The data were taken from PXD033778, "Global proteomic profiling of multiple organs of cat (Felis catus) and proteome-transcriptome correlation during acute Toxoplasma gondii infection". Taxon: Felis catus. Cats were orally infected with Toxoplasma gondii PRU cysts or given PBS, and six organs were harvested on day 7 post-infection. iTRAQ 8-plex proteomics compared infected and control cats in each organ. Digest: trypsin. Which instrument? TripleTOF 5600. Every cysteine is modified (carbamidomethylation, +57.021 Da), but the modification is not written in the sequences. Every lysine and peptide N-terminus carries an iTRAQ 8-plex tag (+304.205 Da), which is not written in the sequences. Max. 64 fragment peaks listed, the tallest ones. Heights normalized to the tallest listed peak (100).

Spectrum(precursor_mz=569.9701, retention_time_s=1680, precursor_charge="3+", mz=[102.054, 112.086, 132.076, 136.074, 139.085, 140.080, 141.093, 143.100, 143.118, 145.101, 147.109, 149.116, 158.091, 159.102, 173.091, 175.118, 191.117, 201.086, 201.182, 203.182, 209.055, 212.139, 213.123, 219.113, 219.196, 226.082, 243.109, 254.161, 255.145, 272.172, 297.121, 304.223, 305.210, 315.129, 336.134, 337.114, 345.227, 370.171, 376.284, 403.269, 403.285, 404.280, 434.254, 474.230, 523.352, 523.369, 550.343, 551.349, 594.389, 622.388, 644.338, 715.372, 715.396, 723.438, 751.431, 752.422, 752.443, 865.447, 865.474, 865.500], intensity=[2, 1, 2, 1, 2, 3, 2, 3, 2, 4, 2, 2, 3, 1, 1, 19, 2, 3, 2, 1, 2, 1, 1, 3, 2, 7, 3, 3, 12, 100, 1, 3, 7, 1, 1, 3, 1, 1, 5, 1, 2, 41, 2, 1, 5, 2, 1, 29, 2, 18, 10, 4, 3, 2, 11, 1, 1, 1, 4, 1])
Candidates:
- VFAENQAGLSDPR 99%
Formula: C67[13C]7H118N21[15N]O24
Error: -0.6 ppm
Bonds covered: 10 of 12
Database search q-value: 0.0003
Protein match: Titin (TTN, A0ABI8A553)
Residues: 28590-28602
Taxon: Felis catus
Precursor neutral mass: 1706.888 Da
Order not fixed by the main ion series: G8-L9, S10-D11
Annotated peaks:
m/z 102.054: imm. E
m/z 112.086: imm. R-17
m/z 158.091: y_1-17
m/z 173.091: int(AE-28)
m/z 175.118: y_1
m/z 191.117: int(FA-28)
m/z 201.086: int(AE)
m/z 219.113: int(FA)
m/z 243.109: int(NQ)
m/z 254.161: y_2-18
m/z 255.145: y_2-17
m/z 272.172: y_2
m/z 297.121: int(AEN-18)
m/z 305.210: whole tag
m/z 315.129: int(AEN)
m/z 370.171: y_3-17
m/z 376.284: a_1
m/z 404.280: b_1
m/z 474.230: y_4
m/z 523.352: a_2
m/z 551.349: b_2
m/z 594.389: a_3
m/z 622.388: b_3
m/z 644.338: y_6
m/z 715.372: y_7
m/z 723.438: a_4
m/z 751.431: b_4
m/z 865.474: b_5